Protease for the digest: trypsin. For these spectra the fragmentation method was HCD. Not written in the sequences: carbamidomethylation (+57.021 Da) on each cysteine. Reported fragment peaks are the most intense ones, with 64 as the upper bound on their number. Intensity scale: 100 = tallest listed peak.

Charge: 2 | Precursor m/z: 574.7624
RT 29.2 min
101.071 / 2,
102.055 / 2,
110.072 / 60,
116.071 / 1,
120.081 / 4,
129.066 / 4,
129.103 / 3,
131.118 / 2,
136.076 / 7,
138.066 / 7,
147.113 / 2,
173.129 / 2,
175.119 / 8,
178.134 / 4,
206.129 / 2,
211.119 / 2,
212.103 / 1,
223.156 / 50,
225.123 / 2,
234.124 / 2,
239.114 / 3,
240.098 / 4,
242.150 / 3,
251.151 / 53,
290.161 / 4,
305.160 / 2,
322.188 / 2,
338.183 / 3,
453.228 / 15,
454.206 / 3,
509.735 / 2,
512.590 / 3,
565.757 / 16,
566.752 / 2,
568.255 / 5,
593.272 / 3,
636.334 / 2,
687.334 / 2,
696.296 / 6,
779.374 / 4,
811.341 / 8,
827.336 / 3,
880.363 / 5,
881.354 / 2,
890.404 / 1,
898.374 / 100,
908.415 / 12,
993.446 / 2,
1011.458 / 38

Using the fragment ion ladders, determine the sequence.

Precursor m/z 574.7624, charge 2+, neutral mass 1147.510 Da.

Start at 19.018 (water plus a proton) and follow the y series from the C-terminus:
y1 175.119: +156.101 = R
y2 322.188: +147.069 = F
y3 453.228: +131.040 = M
y4 568.255: +115.027 = D
y6 811.341: +243.086 = maybe D + Q, or E + N, or G + W; order not shown
y7 898.374: +87.033 = S
y8 1011.458: +113.084 = L/I
Last y ion to MH+: 137.06 = H

From the N-terminus, the b series, with one proton (1.007) as its origin:
b2 251.151: +250.144 = maybe H + L/I; order not shown
b3 338.183: +87.032 = S
b ion 696.296: +358.113 = unidentified residues
b ion 827.336: +131.040 = M
(MH+ - H2O) less the final b ion: 303.17 = maybe F + R; order not shown

Partial sequence: HLS<gap 243.086>DMFR. Any L could be I.

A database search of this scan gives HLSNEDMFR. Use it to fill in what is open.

NE accounts for the 243.086 gap (calc. 243.086).
The whole peptide comes to 1147.508 Da, against 1147.510 measured.

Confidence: high
Annotated peaks:
m/z 898.374: y7
m/z 110.072: Imm-H
m/z 251.151: b2
m/z 223.156: a2
m/z 1011.458: y8
m/z 565.757: p-H2O^2
m/z 453.228: y3
m/z 811.341: y6
m/z 175.119: y1
m/z 696.296: b6
m/z 880.363: y7-H2O
m/z 568.255: y4
m/z 120.081: Imm-F
m/z 827.336: b7
m/z 338.183: b3
m/z 993.446: y8-H2O
m/z 881.354: y7-NH3
m/z 102.055: Imm-E
m/z 305.160: y2-NH3
m/z 322.188: y2